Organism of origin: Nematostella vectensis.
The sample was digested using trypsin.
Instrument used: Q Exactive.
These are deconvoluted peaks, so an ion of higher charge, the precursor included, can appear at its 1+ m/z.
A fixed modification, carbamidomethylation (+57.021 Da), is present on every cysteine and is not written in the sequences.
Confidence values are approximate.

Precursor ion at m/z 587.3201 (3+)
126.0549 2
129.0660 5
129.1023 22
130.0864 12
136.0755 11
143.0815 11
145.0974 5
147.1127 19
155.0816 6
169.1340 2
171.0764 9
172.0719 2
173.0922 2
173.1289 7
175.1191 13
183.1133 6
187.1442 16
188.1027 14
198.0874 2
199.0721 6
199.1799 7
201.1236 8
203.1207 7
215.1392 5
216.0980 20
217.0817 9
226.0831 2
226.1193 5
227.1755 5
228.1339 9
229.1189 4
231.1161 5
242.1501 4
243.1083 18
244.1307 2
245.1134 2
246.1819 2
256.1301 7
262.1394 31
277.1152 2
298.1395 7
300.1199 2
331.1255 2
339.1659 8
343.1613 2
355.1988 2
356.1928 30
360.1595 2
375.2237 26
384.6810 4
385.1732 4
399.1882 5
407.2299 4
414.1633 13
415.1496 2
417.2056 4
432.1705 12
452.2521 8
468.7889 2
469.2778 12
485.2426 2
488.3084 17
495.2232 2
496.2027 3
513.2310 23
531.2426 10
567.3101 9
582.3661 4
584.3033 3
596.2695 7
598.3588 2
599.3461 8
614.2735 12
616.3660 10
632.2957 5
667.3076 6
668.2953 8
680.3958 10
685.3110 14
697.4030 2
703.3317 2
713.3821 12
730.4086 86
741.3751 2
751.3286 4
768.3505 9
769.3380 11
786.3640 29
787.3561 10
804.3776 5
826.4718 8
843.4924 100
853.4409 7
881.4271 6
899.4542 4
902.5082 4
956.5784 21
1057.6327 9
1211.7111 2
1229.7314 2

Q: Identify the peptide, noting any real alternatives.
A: NTDTVTATILNQLLDK (confident)

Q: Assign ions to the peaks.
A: y1-H2O 129.1023, y1-NH3 130.0864, internal TA-CO 145.0974, y1 147.1127, internal TA-H2O 155.0816, internal TA 173.0922, internal TV-CO 173.1289, internal TV-H2O 183.1133, internal TI-CO 187.1442, a2 188.1027, b2-H2O 198.0874, b2-NH3 199.0721, internal IL-CO 199.1799, internal TV 201.1236, internal TI 215.1392, b2 216.0980, internal TD 217.0817, internal IL 227.1755, internal LN 228.1339, internal LD 229.1189, internal QL 242.1501, internal NQ 243.1083, y2-H2O 244.1307, y2-NH3 245.1134, y2 262.1394, b3 331.1255, internal LNQ 356.1928, y3 375.2237, b4-H2O 414.1633, b4-NH3 415.1496, b4 432.1705, internal ILNQ 469.2778, y4 488.3084, b5-H2O 513.2310, b5 531.2426, y5-H2O 598.3588, y5-NH3 599.3461, b6-H2O 614.2735, y5 616.3660, b6 632.2957, b7-H2O 685.3110, b7 703.3317, y6-NH3 713.3821, y6 730.4086, b8-H2O 786.3640, b8-NH3 787.3561, b8 804.3776, y7-NH3 826.4718, y7 843.4924, b9-H2O 899.4542, y8 956.5784, y9 1057.6327, y11-H2O 1211.7111